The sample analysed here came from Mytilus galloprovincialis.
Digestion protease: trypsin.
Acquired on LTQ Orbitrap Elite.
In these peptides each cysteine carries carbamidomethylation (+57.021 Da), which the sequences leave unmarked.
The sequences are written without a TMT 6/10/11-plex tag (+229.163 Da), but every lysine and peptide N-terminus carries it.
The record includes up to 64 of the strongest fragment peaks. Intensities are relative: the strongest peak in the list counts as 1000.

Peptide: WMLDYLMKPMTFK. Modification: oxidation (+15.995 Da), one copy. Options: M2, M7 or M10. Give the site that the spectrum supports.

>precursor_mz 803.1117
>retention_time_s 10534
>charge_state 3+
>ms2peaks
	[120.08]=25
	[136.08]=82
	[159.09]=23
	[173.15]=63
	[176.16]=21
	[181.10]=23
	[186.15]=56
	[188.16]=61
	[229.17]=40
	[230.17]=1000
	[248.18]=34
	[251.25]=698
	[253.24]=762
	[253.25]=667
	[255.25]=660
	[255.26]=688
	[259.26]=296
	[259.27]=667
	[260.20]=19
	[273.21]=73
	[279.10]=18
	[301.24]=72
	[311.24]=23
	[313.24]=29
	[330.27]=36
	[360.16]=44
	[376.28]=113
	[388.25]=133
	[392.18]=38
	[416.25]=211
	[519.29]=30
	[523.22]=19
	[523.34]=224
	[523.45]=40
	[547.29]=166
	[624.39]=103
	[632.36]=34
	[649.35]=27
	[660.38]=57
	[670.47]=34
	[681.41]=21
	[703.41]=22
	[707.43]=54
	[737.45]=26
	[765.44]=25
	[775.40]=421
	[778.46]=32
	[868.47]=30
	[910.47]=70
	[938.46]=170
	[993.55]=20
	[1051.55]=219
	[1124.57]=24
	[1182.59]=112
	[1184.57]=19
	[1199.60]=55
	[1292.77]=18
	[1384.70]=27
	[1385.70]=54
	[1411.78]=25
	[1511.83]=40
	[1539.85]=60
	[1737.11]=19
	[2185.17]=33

A modification at M10 accounts for b7 at 1182.59 and b8 at 1539.85, whereas one at M7 does not. Take b4 at 775.40, b5 at 938.46 and b6 at 1051.55: this evidence fits M10 and not M2. Assigned site M10: WMLDYLMKPM[Oxidation]TFK.

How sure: 0.99
Ion assignments:
230.17 cleaved tag
775.40 b4
523.34 y2
1051.55 b6
416.25 b1
938.46 b5
547.29 b2
388.25 a1
376.28 y1
1182.59 b7
624.39 y3
136.08 imm(Y)
910.47 a5
1539.85 b8
660.38 b3
707.43 y4-CH4SO
360.16 internal MLD
392.18 internal LDY
519.29 a2
120.08 imm(F)
159.09 imm(W)
523.22 internal MLDY